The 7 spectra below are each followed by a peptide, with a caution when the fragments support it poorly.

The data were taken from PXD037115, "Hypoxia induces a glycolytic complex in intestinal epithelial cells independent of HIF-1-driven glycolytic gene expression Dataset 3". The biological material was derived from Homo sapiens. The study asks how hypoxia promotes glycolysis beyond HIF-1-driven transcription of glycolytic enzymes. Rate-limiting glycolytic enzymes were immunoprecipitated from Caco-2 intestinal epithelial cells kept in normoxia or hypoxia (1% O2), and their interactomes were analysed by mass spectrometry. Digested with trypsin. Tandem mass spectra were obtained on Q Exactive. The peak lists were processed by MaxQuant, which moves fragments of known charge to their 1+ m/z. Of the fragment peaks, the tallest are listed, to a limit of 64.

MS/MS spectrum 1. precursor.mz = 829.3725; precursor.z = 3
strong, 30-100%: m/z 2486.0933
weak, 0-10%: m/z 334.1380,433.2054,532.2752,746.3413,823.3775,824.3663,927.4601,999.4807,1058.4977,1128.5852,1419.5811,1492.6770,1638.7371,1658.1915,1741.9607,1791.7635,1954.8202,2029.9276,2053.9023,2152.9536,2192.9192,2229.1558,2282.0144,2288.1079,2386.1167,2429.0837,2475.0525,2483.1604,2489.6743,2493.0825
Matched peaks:
* 1791.7635 = y14
* 1954.8202 = y15 +Y
* 2053.9023 = y16 +V
* 2152.9536 = y17 +V
* 2282.0144 = y18 +E
* 2429.0837 = y19 +F
* 334.1380 = b3 +GFE
* 433.2054 = b4 +V
* 532.2752 = b5 +V
* 1419.5811 = b12
* 823.3775 = precursor-H2O+++
* 2486.0933 = precursor
Sequences that fit:
1) GFEVVYMTEPIDEYC[Carbamidomethyl]VQQLK + a potassium ion in place of a proton (+37.956 Da) (site open) [possible, 40%]

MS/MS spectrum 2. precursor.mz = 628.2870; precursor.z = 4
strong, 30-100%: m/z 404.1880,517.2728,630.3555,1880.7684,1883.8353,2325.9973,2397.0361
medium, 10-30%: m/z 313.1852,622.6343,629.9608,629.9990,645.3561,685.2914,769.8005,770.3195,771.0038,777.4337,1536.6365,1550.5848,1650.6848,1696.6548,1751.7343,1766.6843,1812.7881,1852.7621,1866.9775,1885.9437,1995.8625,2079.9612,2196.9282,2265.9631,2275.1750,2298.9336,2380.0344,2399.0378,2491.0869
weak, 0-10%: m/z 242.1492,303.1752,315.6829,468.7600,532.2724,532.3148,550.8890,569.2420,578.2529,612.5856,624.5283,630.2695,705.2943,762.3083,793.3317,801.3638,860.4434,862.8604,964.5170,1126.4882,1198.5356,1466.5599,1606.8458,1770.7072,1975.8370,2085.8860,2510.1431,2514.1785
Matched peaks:
* 404.1880 = y3 +NDR
* 517.2728 = y4 +I
* 630.3555 = y5 +L
* 315.6829 = y5++
* 860.4434 = y7 +TE
* 2325.9973 = y19
* 2397.0361 = y20 +A
* 313.1852 = b3 +IAQ
* 1536.6365 = b13
* 1650.6848 = b14 +N
* 1751.7343 = b15 +T
* 1880.7684 = b16 +E
* 1975.8370 = b17-H2O
* 242.1492 = QL internal
Sequences that fit:
1) IAQLEEELEEEQGNTELINDR with a calcium ion in place of two protons (+37.947 Da) (unlocalised) [possible, 40%]

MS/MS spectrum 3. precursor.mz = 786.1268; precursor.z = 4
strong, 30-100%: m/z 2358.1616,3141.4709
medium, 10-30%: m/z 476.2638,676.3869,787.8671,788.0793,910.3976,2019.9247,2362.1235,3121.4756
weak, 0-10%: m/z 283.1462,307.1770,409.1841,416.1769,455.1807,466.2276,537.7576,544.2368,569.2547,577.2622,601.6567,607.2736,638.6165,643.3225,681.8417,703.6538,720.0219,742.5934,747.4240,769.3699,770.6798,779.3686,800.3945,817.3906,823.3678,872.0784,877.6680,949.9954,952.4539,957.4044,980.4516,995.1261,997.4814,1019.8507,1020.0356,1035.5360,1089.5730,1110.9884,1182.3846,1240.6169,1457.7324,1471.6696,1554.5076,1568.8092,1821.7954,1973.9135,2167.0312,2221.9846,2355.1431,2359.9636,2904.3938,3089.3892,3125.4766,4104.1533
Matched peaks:
* 476.2638 = y4
* 676.3869 = y6 +SI
* 747.4240 = y7 +A
* 1035.5360 = y10 +NSS
* 2167.0312 = y21
* 952.4539 = y27+++
* 995.1261 = y28+++ +Q
* 416.1769 = b4
* 1240.6169 = b12
* 910.3976 = b17++
* 2019.9247 = b19 +IS
* 1110.9884 = b21++ +SN
* 3141.4709 = precursor
Sequences that fit:
1) TGQEYKPGNPPAEIGQNISSNSSASILESK plus a potassium ion in place of a proton (+37.956 Da), site not determined [possible, 40%]

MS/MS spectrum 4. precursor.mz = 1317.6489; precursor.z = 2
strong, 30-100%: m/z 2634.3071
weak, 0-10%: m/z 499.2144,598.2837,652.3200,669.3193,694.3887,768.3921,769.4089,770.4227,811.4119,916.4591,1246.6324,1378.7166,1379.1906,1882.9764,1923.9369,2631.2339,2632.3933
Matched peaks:
* 769.4089 = y6
* 1246.6324 = y11
* 499.2144 = b5
* 598.2837 = b6 +V
* 669.3193 = b7 +A
* 768.3921 = b8 +V
* 2634.3071 = precursor
Sequences that fit:
1) PSQADVAVFEAVSSPPPADLC[Carbamidomethyl]HALR [probable, 90%]
Elemental formula: C115H180N32O37S; Precursor error: -2.9 ppm; Matched intensity: 87%; Termini: one end was not made by the enzyme

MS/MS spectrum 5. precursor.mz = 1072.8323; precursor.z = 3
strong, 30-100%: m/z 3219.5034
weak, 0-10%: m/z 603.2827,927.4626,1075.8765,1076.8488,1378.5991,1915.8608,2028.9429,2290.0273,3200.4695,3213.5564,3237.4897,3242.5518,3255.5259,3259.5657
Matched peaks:
* 1915.8608 = y20
Sequences that fit:
1) MLGSSVK[Carboxymethyl]SVQPEVELSSGGGDEGADEPRGAGR [unlikely, 25%]

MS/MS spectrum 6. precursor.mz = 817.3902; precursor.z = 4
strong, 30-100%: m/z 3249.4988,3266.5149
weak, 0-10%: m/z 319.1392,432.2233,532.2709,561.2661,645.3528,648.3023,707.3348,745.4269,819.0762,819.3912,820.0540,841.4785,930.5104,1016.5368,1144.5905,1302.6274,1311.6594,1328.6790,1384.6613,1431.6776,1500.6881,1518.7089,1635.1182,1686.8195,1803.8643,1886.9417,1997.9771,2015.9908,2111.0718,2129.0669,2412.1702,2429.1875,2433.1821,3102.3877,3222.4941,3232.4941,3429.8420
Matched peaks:
* 841.4785 = y7
* 930.5104 = y16++
* 3102.3877 = b27-H2O
* 3266.5149 = precursor
Sequences that fit:
1) QQTQHAVEGDC[Carbamidomethyl]DIHVLKQDGQFSVLFTK plus a potassium ion in place of a proton (+37.956 Da), site not determined [possible, 40%]

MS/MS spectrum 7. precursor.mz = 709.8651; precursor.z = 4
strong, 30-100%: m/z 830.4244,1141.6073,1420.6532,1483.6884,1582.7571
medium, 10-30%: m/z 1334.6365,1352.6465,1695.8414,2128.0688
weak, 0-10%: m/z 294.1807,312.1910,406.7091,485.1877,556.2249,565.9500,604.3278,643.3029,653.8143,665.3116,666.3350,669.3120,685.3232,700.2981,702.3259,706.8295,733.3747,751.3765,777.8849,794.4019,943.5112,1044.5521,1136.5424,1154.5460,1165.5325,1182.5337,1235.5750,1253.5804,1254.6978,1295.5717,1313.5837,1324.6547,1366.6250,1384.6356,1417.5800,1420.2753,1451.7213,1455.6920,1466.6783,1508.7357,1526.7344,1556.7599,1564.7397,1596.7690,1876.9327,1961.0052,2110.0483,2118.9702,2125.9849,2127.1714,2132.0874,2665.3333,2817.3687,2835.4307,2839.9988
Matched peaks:
* 604.3278 = y5
* 733.3747 = y6 +E
* 830.4244 = y7 +P
* 943.5112 = y8 +I
* 1044.5521 = y9 +T
* 1141.6073 = y10 +P
* 1254.6978 = y11 +L
* 751.3765 = b7
* 1253.5804 = b12
* 1352.6465 = b13 +V
* 1483.6884 = b14 +M
* 1582.7571 = b15 +V
* 1695.8414 = b16 +L
* 406.7091 = y7-H2O++
* 1235.5750 = b12-H2O
* 1334.6365 = b13-H2O
* 1564.7397 = b15-H2O
* 1324.6547 = a13
* 1455.6920 = a14
* 294.1807 = LPT-H2O internal
* 312.1910 = LPT internal
* 485.1877 = PEEE internal
* 556.2249 = PEEEA internal
Sequences that fit:
1) VAT[Dehydrated]PVDWKDGDSVMVLPTIPEEEAKK [unlikely, 20%]
2) VATPVD[Dehydrated]WKDGDSVMVLPTIPEEEAKK [unlikely, 10%]
The site of the modification is ambiguous.